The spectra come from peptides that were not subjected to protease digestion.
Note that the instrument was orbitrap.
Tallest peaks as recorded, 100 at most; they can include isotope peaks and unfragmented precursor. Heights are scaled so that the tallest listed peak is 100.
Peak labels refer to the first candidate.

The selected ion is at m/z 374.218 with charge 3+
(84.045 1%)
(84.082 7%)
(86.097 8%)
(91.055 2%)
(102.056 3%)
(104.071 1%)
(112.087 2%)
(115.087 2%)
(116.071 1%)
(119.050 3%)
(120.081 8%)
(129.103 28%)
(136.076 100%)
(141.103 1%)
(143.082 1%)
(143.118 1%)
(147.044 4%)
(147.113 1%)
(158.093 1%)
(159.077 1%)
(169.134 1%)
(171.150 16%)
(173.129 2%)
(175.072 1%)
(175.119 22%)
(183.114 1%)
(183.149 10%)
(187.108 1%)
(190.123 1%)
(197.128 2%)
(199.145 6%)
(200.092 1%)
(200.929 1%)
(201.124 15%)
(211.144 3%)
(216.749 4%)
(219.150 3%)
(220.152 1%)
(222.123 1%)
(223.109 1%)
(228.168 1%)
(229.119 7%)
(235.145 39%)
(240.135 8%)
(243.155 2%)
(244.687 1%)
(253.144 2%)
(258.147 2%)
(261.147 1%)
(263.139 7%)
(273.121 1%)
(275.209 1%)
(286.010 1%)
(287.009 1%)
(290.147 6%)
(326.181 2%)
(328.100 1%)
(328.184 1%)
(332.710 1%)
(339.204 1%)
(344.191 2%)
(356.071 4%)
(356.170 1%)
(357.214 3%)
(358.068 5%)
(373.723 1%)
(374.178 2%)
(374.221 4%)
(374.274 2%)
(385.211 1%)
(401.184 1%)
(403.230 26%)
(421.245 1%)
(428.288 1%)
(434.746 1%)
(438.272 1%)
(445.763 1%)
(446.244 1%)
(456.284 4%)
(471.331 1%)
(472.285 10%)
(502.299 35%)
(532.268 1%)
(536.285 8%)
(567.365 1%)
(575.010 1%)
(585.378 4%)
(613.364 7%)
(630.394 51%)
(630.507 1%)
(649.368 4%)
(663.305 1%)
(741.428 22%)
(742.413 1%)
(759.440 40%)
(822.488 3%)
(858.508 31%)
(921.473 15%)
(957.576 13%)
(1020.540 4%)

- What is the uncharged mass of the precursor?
  From (m/z − 1.00728) × 3 we get 1119.632 Da.

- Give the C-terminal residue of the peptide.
  That is arginine (R).

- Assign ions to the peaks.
  84.045 E-H2O immonium, 84.082 K-NH3 immonium, 86.097 L/I immonium, 102.056 E immonium, 112.087 R-NH3 immonium, 136.076 Y immonium, 158.093 y1-NH3, 171.150 internal VV-CO, 175.119 y1, 199.145 internal VV, 201.124 internal VE-CO, 229.119 internal VE, 235.145 a2, 240.135 internal EK-H2O, 258.147 internal EK, 263.139 b2, 273.121 y2-NH3, 290.147 y2, 339.204 internal VEK-H2O, 357.214 internal VEK, 374.221 prec+++, 403.230 y3, 421.245 y7-NH3++, 456.284 internal VVEK, 502.299 y4, 613.364 y5-NH3, 630.394 y5, 741.428 y6-H2O, 742.413 y6-NH3, 759.440 y6, 858.508 y7, 957.576 y8

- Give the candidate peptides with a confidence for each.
  YVVEKVLDR [very high, 99%]

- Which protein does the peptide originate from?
  Chromobox protein homolog 1 (CBX1, P83916), residues 21 to 29 (shared; other genes: 1).

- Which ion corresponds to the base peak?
  m/z 136.076, ion Y immonium, the immonium ion of tyrosine.